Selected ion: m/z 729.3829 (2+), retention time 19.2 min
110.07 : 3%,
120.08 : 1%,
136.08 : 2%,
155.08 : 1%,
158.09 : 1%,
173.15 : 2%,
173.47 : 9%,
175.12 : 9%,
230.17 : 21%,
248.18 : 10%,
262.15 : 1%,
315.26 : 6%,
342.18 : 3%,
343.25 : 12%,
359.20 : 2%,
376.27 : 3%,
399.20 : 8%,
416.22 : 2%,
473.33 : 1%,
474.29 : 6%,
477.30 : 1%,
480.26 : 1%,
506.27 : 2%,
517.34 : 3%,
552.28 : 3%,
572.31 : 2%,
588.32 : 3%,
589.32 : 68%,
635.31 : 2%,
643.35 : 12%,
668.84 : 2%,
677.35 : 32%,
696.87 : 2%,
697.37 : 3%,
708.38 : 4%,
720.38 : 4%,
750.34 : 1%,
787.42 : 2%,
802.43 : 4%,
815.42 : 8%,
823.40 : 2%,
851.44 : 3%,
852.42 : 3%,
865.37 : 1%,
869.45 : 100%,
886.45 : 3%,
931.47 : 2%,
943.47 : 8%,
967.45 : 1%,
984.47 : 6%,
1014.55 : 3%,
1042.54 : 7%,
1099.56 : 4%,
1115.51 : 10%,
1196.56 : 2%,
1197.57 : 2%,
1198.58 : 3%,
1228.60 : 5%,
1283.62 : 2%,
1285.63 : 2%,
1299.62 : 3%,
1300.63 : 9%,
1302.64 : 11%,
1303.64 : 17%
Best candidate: [TMT6plex]-LMDPEAGVGPSR, very high
Modified residues: a TMT 6/10/11-plex tag on the N-terminus
Molecular formula: C59[13C]4H105N16[15N]O20S
Matched intensity: 67%
Backbone bonds with an ion: 10 of 11
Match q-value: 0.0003
Source protein: Putative phosphate metabolism protein (CTHT_0037950, G0S887)
Position in protein: 716-727
Organism: Chaetomium thermophilum
Order taken from the database: P4-E5
Assignments: y1 (175.12) | y2 (262.15) | y3 (359.20) | y4 (416.22) | y6 (572.31) | y7 (643.35) | y9 (869.45) | y10 (984.47) | y11 (1115.51) | b1 (343.25) | b2 (474.29) | b3 (589.32) | b5 (815.42) | b6 (886.45) | b7 (943.47) | b8 (1042.54) | b9 (1099.56) | y1-NH3 (158.09) | y3-NH3 (342.18) | y4-NH3 (399.20) | y9-H2O (851.44) | y9-NH3 (852.42) | y10-NH3 (967.45) | a1 (315.26) | a5 (787.42) | a8 (1014.55) | precursor-H2O 2+ (720.38) | int GP (155.08) | tag ion (230.17)

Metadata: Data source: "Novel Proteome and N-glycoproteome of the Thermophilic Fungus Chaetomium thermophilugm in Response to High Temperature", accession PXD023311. Taxon: Thermochaetoides thermophila. Digestion protease: trypsin. Spectra were acquired by HCD fragmentation; the instrument was Q Exactive Plus.